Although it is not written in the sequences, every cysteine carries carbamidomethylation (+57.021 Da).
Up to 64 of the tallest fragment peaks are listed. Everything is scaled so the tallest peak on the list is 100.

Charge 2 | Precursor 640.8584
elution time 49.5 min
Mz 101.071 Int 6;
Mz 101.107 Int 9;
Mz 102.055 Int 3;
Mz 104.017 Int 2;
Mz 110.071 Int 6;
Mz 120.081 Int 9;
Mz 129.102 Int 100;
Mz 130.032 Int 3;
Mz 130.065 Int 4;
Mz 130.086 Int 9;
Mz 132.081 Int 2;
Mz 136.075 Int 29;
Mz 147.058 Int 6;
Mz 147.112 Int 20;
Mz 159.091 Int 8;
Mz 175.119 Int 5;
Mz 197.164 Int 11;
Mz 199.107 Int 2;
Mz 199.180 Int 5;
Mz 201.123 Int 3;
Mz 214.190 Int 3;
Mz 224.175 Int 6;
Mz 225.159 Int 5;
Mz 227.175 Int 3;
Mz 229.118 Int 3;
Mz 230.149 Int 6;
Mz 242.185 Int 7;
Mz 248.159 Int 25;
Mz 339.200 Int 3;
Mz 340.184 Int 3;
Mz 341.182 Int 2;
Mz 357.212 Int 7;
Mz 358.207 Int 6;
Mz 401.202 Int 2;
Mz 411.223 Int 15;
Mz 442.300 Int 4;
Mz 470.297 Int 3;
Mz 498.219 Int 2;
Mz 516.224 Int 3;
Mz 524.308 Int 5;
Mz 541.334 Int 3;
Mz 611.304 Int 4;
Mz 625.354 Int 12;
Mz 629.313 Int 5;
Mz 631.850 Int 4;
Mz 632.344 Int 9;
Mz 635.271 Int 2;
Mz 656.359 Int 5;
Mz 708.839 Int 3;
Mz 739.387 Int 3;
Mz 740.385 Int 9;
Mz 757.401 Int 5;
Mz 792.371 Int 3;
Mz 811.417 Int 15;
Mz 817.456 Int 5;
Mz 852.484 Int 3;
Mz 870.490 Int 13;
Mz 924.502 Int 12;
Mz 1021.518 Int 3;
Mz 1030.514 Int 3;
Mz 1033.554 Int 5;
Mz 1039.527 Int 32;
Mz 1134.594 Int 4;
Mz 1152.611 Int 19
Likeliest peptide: KLDLADTLYTK
Est. probability: 99%
Could also be: none in contention
Mods: none | Elemental formula: C58H97N13O19 | Calculated mass: 1279.7024 Da | Mass error: -0.1 ppm | Source protein: Zinc finger MYND domain-containing protein 12 (ZMYND12, Q9H0C1) | Protein positions: 229-239 | Organism: Homo sapiens | Observed mass: 1279.702 Da
Peak assignments: 147.112 -> y1 +K, 248.159 -> y2 +T, 411.223 -> y3 +Y, 524.308 -> y4 +L, 625.354 -> y5 +T, 740.385 -> y6 +D, 811.417 -> y7 +A, 924.502 -> y8 +L, 1039.527 -> y9 +D, 1152.611 -> y10 +L, 242.185 -> b2 +KL, 357.212 -> b3 +D, 470.297 -> b4 +L, 541.334 -> b5 +A, 656.359 -> b6 +D, 757.401 -> b7 +T, 870.490 -> b8 +L, 1033.554 -> b9 +Y, 1134.594 -> b10 +T, 129.102 -> y1-18, 130.086 -> y1-17, 230.149 -> y2-18, 1021.518 -> y9-18, 224.175 -> b2-18, 225.159 -> b2-17, 339.200 -> b3-18, 340.184 -> b3-17, 852.484 -> b8-18, 101.107 -> a1, 214.190 -> a2, 442.300 -> a4, 631.850 -> parent-18(2+), 632.344 -> parent-17(2+), 201.123 -> int LD-28, 229.118 -> int LD, 401.202 -> int LADT, 136.075 -> immonium Y

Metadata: Sample origin: Homo sapiens. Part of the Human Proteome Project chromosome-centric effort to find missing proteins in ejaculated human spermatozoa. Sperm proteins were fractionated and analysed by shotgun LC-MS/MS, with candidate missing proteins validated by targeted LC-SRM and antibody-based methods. Conditions of this sample: material: ejaculated spermatozoa. Enzyme: trypsin. Spectra were acquired by HCD fragmentation.